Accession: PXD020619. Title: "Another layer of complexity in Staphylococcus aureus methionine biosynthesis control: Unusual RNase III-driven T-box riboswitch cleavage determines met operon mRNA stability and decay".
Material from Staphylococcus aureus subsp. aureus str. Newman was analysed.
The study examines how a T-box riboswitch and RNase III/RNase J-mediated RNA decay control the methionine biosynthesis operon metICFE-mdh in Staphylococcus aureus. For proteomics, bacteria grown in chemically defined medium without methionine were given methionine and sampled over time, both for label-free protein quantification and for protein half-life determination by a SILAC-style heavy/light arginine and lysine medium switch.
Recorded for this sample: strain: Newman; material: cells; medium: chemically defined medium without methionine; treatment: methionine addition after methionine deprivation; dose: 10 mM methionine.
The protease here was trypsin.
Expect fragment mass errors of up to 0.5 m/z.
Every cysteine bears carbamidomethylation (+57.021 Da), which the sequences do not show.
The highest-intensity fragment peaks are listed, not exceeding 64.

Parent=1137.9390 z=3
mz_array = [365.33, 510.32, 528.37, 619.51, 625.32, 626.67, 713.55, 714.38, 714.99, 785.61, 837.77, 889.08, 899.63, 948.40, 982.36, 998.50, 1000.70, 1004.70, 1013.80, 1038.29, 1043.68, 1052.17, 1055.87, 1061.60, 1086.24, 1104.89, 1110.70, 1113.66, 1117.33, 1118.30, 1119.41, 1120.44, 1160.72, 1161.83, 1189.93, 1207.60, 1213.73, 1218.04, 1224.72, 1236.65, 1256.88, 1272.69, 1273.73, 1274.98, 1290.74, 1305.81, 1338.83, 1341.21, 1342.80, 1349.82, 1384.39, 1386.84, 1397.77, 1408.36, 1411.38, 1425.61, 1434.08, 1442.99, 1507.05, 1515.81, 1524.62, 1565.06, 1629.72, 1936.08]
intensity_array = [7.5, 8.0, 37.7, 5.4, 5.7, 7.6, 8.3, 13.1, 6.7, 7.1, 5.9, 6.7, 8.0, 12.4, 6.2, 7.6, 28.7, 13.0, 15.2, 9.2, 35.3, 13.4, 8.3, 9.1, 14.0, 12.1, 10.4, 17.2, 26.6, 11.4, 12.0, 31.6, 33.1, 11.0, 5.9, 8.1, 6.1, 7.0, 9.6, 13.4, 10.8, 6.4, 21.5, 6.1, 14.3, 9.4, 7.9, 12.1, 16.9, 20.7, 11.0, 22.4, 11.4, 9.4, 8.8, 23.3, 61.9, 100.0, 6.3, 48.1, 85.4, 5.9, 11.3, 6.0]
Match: DYDK(+8)LINGALNILSSEGTLLLCTNASVYPLK(+8)
Probability: 90%
Elemental formula: C139[13C]12H247N33[15N]4O49S
Calculated monoisotopic mass: 3410.7978 Da
Source protein: Uncharacterized protein (NWMN_0947, A0A0H3K7Y9)
Organism: Staphylococcus aureus
Order not fixed by the main ion series: D1-A9, L10-I12, L13-L19, S26-V27, P29-L30
Assignments: y3+ 365.33; y4-H2O+ 510.32; y4+ 528.37; b5-H2O+ 625.32; y6+ 714.38; y7+ 785.61; y8+ 899.63; b18-H2O++ or b18-NH3++ 948.40; b9+ 998.50; y9+ 1000.70; b19-H2O++ 1004.70; b19++ 1013.80; y10+ 1160.72; y10+ isotope 1161.83; b11-H2O+ or y22++ 1207.60; y11+ 1273.73; b12+ 1338.83; b25++ 1349.82; b26-H2O++ 1384.39; y12+ 1386.84; b27++ 1442.99; b28++ 1524.62; b30++ 1629.72